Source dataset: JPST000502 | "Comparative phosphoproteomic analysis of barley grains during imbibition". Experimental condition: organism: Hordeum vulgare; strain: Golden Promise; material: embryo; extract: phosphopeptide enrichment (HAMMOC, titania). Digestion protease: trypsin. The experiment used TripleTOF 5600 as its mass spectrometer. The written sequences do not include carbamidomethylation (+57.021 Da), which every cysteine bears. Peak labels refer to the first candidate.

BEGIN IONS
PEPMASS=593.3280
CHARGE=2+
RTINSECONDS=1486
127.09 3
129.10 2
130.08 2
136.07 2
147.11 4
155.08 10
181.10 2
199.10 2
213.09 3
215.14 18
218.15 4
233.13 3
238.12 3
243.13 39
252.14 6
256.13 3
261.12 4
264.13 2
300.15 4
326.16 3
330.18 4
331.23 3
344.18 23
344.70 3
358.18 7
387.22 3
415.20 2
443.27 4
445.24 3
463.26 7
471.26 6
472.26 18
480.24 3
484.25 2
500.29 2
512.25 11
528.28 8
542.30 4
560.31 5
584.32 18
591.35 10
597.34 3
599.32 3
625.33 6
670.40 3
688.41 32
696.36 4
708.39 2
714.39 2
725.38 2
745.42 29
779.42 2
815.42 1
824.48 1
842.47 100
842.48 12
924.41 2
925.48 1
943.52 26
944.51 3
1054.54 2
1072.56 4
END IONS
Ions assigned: b(2) 243.13, y(6) 688.41, y(7) 745.42, y(9) 943.52, b(3) 344.18, precursor-H2O(2+) 584.32, y(9)(2+) 472.26, a(2) 215.14, y(8) 842.48, y(5) 591.35, PPY internal 358.18, y(9)-H2O(2+) 463.26, PGP internal 252.14, y(2) 218.15, y(10) 1072.56, y(6)(2+) 344.70, y(3) 331.23, b(5)-H2O 480.24, TPG internal 256.13, Imm-Y 136.07, y(1)-NH3 130.08, y(1)-H2O 129.10
Best candidate: IETPGPPYLAK
Confidence: secure
Modifications: none; Share of listed intensity explained: 54%; Bonds covered: 8 of 10; Observed mass: 1184.641 Da; Residues whose order the peaks leave open: P7-Y8, A10-K11